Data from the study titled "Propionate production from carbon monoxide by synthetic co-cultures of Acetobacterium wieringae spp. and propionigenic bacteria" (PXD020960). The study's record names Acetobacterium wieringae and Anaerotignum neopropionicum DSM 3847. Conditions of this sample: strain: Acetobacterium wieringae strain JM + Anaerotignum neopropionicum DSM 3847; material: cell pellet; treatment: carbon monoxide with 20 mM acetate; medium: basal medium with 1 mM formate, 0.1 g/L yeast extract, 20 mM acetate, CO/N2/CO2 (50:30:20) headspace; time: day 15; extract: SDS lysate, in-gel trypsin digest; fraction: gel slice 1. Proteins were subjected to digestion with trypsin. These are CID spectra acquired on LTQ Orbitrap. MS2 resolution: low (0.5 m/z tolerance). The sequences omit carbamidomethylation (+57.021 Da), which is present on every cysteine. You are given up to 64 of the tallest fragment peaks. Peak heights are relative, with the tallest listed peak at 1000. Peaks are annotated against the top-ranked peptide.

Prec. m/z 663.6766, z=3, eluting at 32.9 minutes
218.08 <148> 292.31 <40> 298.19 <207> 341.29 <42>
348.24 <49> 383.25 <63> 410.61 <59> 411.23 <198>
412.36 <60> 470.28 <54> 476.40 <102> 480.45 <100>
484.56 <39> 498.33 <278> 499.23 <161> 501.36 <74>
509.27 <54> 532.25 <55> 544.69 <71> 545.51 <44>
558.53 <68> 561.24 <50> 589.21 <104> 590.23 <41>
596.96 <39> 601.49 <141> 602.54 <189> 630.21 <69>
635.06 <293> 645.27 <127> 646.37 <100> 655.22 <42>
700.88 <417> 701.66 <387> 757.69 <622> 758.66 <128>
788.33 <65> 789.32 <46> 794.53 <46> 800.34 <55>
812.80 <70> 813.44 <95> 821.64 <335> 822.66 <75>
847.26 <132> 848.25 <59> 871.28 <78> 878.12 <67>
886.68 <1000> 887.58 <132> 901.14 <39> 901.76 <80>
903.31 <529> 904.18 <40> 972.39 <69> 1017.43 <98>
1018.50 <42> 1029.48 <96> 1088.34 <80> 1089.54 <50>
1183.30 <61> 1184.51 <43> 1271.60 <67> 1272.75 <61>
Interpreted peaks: 218.08 y2; 847.26 y7; 1017.43 y9; 509.27 y9++; 1088.34 y10; 544.69 y10++; 601.49 y11++; 700.88 y13++; 757.69 y14++; 821.64 y15++; 903.31 y16++; 602.54 y16+++; 348.24 b3; 589.21 b5; 788.33 b7; 972.39 b9; 1029.48 b10; 1271.60 b12; 886.68 b16++; 561.24 a5; 590.23 b5 isotope; 848.25 y7 isotope; 1018.50 y9 isotope; 1089.54 y10 isotope; 1272.75 b12 isotope
Best match: SPYQIAQLAGIECPKDAK
Chance of being right: 99%
Also possible: -
Mods: only the fixed ones
Calculated monoisotopic mass: 1988.0037 Da
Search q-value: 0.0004
Protein's organism: Anaerotignum neopropionicum